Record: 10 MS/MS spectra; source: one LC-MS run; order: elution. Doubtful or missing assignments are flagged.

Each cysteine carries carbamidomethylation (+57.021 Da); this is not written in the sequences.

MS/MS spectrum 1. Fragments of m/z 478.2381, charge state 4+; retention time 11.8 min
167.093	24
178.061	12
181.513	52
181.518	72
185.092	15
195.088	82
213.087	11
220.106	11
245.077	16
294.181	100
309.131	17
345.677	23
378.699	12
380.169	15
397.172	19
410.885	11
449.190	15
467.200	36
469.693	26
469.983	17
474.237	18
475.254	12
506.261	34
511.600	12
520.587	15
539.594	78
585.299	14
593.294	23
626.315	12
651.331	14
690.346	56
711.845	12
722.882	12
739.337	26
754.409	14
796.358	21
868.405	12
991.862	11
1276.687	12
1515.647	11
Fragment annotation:
a2: 167.09
internal SP: 185.09
b2: 195.09
internal PD: 213.09
internal DE: 245.08
y2: 294.18
b3: 309.13
y6++: 345.68
b4: 380.17
internal PSPD: 397.17
b5-H2O: 449.19
b5: 467.20
y4: 506.26
b16+++: 539.59
y5: 593.29
internal PGKDEV: 626.32
y6: 690.35
ID: GHNASPGKDEVKPSPDFK
Estimated confidence: 90%
Other contenders: none
Modified residues: none | Molecular formula: C83H128N24O28 | Monoisotopic mass: 1908.9330 Da | Cleavages seen: 8 of 17 | Observed mass: 1908.923 Da | Residues whose order the peaks leave open: G1-H2, P6-K12, P15-D16, F17-K18

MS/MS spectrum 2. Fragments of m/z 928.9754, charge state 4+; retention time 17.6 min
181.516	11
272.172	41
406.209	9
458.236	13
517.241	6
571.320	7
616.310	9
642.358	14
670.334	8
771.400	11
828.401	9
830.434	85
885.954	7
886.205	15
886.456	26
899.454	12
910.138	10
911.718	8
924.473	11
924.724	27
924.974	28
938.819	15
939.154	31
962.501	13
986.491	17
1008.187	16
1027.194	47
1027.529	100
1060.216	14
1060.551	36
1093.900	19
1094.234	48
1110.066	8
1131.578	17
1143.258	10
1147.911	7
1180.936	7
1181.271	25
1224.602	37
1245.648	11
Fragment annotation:
y2: 272.17
y4: 458.24
b6-H2O: 517.24
y5: 571.32
b7-H2O: 616.31
y6: 642.36
y15++: 670.33
y7: 771.40
b9: 828.40
y26+++: 830.43
y37++++: 885.95
y37++++ iso1: 886.21
y37++++ iso2: 886.46
precursor-H2O++++: 924.47
precursor-NH3++++: 924.72
precursor-NH3++++ iso1: 924.97
b30+++: 938.82
b30+++ iso1: 939.15
y30+++: 962.50
y10: 986.49
y31+++: 1008.19
y32+++: 1027.19
y32+++ iso1: 1027.53
y33+++: 1060.22
y33+++ iso1: 1060.55
y34+++: 1093.90
y34+++ iso1: 1094.23
y24++: 1131.58
b37+++: 1147.91
y37+++: 1180.94
y37+++ iso1: 1181.27
b13: 1224.60
ID: ATGGFTVGHAPLDARPPVRSELGSPGAGASGAEALGEPR
Estimated confidence: 90%
Other contenders: none
Modified residues: none | Molecular formula: C159H254N50O53 | Monoisotopic mass: 3711.8717 Da | Cleavages seen: 16 of 38 | Observed mass: 3711.872 Da | Residues whose order the peaks leave open: A1-T2, G3-F5, A10-D13, A14-R15, P16-S24, P25-A29, G31-A32, G36-E37, P38-R39

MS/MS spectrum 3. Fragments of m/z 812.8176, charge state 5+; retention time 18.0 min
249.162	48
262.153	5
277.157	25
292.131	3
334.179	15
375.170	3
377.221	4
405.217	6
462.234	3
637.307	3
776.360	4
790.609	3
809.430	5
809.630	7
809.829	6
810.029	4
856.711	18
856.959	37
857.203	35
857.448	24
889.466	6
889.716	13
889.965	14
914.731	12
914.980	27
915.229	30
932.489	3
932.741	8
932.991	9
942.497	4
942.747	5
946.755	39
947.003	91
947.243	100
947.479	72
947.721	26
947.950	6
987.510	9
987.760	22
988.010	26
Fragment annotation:
a2: 249.16
y2: 262.15
b2: 277.16
b3: 334.18
a4: 377.22
b4: 405.22
y4: 462.23
b6: 637.31
y7: 776.36
ID: IYGATMPTAGTGIRPVREPVERPIGSYTALEGQEAESR
Estimated confidence: 60%
Other contenders: anything else [40%]
Observed mass: 4059.052 Da

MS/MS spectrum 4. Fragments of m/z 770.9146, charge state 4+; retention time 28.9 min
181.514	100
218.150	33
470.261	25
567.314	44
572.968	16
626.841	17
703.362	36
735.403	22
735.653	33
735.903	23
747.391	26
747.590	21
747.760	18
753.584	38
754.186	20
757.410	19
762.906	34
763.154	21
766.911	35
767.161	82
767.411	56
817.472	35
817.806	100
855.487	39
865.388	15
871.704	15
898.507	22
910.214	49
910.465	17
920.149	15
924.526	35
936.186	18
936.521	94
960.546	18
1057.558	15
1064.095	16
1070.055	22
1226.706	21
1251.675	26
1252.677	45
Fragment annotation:
y4: 470.26
y5: 567.31
y11: 1251.68
ID: GSMNQNPLLAHAPLGTVKPVLFNNPPPEK
Estimated confidence: 60%
Other contenders: anything else [40%]
Observed mass: 3079.629 Da

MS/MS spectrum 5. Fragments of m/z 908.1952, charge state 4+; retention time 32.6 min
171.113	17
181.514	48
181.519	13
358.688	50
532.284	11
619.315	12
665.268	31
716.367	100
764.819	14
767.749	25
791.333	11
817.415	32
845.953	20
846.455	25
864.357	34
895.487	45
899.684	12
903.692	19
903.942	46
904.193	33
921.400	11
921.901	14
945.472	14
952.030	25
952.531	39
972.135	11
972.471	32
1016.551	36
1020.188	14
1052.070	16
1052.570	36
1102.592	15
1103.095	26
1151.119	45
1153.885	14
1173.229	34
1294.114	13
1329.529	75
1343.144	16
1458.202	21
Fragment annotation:
b2: 171.11
y8++: 358.69
y6: 532.28
y7: 619.32
b15++: 665.27
y8: 716.37
y22+++: 767.75
y9: 817.42
y16++: 845.95
y16++ iso1: 846.46
b19++: 864.36
y17++: 895.49
precursor-H2O++++: 903.69
precursor-NH3++++: 903.94
precursor-NH3++++ iso1: 904.19
y10: 945.47
y18++: 952.03
y18++ iso1: 952.53
b29+++: 972.14
b29+++ iso1: 972.47
y19++: 1016.55
y20++: 1052.07
y20++ iso1: 1052.57
y21++: 1102.59
y21++ iso1: 1103.10
y22++: 1151.12
y35+++: 1153.89
b15: 1329.53
b27++: 1343.14
ID: LGDGDDDGRGGAGGEPTAEIVFRPVFVQTPSAAGASR
Estimated confidence: 90%
Other contenders: none
Modified residues: none | Molecular formula: C154H241N47O55 | Monoisotopic mass: 3628.7506 Da | Cleavages seen: 13 of 36 | Observed mass: 3628.752 Da | Residues whose order the peaks leave open: L1-G2, D3-E15, F22-V27, A32-R37

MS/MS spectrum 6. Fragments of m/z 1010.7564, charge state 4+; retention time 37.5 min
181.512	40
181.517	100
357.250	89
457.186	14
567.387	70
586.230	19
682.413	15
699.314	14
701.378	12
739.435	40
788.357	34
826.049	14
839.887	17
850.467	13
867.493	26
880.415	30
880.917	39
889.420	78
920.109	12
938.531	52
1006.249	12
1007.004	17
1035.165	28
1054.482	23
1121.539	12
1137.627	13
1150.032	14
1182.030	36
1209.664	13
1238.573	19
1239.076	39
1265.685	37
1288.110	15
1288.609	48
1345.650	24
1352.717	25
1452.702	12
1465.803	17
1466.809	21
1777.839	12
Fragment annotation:
y3: 357.25
internal PCAQ: 457.19
y5: 567.39
internal PCAQE: 586.23
y6: 682.41
internal PCAQEL: 699.31
y7: 739.44
b21+++: 788.36
b22+++: 826.05
b15++: 839.89
y8-NH3: 850.47
y8: 867.49
b16-H2O++: 880.42
b16-H2O++ iso1: 880.92
b16++: 889.42
y9: 938.53
precursor-H2O++++: 1006.25
y11: 1137.63
b21++: 1182.03
b22++: 1238.57
b22++ iso1: 1239.08
y13: 1265.69
b23++: 1288.11
y14: 1352.72
y15: 1465.80
y15 iso1: 1466.81
b16: 1777.84
ID: LYVNRPHM[Oxidation]GFSDTGSVPCAQELVLSGAQAAQGDPLPLK
Estimated confidence: 90%
Other contenders: none
Modified residues: oxidation on M8 | Molecular formula: C176H279N49O56S2 | Monoisotopic mass: 4038.9932 Da | Cleavages seen: 14 of 37 | Observed mass: 4038.996 Da | Residues whose order the peaks leave open: L1-S15, P17-E21, G26-A27, Q28-A29, P34-L35, P36-K38

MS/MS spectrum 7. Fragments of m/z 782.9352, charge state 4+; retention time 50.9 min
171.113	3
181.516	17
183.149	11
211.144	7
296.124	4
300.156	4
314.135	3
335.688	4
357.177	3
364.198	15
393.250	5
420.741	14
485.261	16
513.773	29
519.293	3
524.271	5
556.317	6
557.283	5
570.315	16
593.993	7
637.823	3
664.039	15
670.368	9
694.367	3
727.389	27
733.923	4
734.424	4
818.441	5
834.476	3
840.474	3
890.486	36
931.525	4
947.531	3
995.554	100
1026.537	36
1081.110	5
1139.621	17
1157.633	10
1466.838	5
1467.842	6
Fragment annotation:
internal GL: 171.11
internal IP-CO: 183.15
internal IP: 211.14
internal PSE-H2O: 296.12
internal GLE: 300.16
internal PSE: 314.14
b7++: 335.69
internal GLEG: 357.18
b8++: 364.20
y3: 393.25
b9++: 420.74
b10++: 485.26
b11++: 513.77
internal PPPGLG: 519.29
internal PLPSE: 524.27
b6: 557.28
b12++: 570.32
y17+++: 593.99
y19+++: 664.04
b7: 670.37
b8: 727.39
y14++: 733.92
y14++ iso1: 734.42
b9: 840.47
y17++: 890.49
y19++: 995.55
b11: 1026.54
b12: 1139.62
y11: 1157.63
y14: 1466.84
y14 iso1: 1467.84
ID: HAPPPGLGLEGIPLPSEPLVHDGATAVIFVK
Estimated confidence: 90%
Other contenders: none
Modified residues: none | Molecular formula: C146H230N36O40 | Monoisotopic mass: 3127.7070 Da | Cleavages seen: 11 of 30 | Observed mass: 3127.712 Da | Residues whose order the peaks leave open: H1-G6, P13-L14, P15-E17, P18-V20, H21-I28, F29-K31

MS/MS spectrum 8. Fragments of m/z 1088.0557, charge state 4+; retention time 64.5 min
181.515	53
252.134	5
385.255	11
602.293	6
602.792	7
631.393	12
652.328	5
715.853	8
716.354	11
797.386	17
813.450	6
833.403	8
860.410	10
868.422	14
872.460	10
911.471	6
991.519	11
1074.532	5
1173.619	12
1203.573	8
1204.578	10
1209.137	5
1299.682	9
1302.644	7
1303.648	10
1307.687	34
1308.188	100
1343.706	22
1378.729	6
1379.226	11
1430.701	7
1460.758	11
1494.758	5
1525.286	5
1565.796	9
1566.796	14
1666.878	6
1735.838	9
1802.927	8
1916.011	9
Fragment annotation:
y3: 385.26
b10++: 602.29
b10++ iso1: 602.79
y5: 631.39
b12++: 715.85
b12++ iso1: 716.35
b13++: 797.39
b15++: 868.42
b8: 911.47
y9: 991.52
b9: 1074.53
b10: 1203.57
b10 iso1: 1204.58
b11: 1302.64
b11 iso1: 1303.65
y24++: 1307.69
y24++ iso1: 1308.19
y26++: 1378.73
y26++ iso1: 1379.23
b12: 1430.70
y13: 1494.76
y14: 1565.80
y14 iso1: 1566.80
b15: 1735.84
ID: VRDLQNGQYEVQYAAPTAGPYLIHVAFNELGTSDFVPIR
Estimated confidence: 90%
Other contenders: none
Modified residues: none | Molecular formula: C198H298N52O59 | Monoisotopic mass: 4348.1917 Da | Cleavages seen: 12 of 38 | Observed mass: 4348.194 Da | Residues whose order the peaks leave open: V1-Q8, P16-V25, F27-L30, G31-D34, F35-V36, P37-R39

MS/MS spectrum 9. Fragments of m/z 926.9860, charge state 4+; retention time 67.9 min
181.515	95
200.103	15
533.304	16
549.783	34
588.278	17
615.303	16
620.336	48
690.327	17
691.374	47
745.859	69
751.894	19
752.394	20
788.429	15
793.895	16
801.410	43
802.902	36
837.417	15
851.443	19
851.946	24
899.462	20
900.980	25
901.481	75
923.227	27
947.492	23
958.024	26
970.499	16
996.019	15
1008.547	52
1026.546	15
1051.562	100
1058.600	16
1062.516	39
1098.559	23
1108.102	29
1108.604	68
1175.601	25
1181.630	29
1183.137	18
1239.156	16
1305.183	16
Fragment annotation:
b10++: 549.78
b5: 588.28
b11++: 615.30
b13++: 745.86
b14-NH3++: 793.90
y7: 801.41
y15++: 851.44
y15++ iso1: 851.95
b8: 899.46
y16++: 900.98
b9: 970.50
y19++: 1051.56
b10: 1098.56
y20++: 1108.10
y20++ iso1: 1108.60
y21++: 1181.63
ID: SYSHITPLAQMNFISTLVNIM[Oxidation]EGVLKPENLSNK
Estimated confidence: 90%
Other contenders: none
Modified residues: oxidation on M21 | Molecular formula: C164H266N42O51S2 | Monoisotopic mass: 3703.8954 Da | Cleavages seen: 11 of 32 | Observed mass: 3703.915 Da | Residues whose order the peaks leave open: S1-I5, T6-L8, S15-L17, N19-K26, P27-K33

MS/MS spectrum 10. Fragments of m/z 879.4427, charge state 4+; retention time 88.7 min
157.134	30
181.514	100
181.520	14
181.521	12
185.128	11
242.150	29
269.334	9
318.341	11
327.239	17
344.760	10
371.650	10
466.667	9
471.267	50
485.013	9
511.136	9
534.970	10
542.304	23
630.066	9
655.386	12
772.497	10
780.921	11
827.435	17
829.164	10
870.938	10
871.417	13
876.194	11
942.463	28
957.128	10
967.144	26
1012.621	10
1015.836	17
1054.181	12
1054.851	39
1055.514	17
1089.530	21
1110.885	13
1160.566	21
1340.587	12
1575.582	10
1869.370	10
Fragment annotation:
a2: 157.13
b2: 185.13
b3: 242.15
y5: 471.27
y6: 542.30
y7: 655.39
y9: 827.44
y10: 942.46
y28+++: 967.14
y30+++: 1054.18
y11: 1089.53
y32+++: 1110.89
y12: 1160.57
ID: ALGLNFGGDSLEAIEHDLKNLFAFDGDLAPGAAR
Estimated confidence: 90%
Other contenders: none
Modified residues: none | Molecular formula: C157H240N42O50 | Monoisotopic mass: 3513.7528 Da | Cleavages seen: 11 of 33 | Observed mass: 3513.742 Da | Residues whose order the peaks leave open: A1-L2, N5-F6, G7-F22, G26-D27, P30-R34

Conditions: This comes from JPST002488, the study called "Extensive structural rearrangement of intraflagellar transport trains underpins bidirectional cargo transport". The sample was obtained from Chlamydomonas reinhardtii. Recorded for this sample: strain: CC-4422 (dhc1b-3, mt+); genotype: dhc1b-3 temperature-sensitive dynein-2 heavy chain mutant; material: cilia; treatment: 34 °C for 10 hours, in situ DSSO cross-linking; medium: Tris-acetate-phosphate (TAP); extract: DSSO cross-linked peptides, size exclusion chromatography fraction; fraction: SEC B2. Proteins were subjected to digestion with trypsin. The mass spectrometer used for acquisition was Orbitrap Eclipse.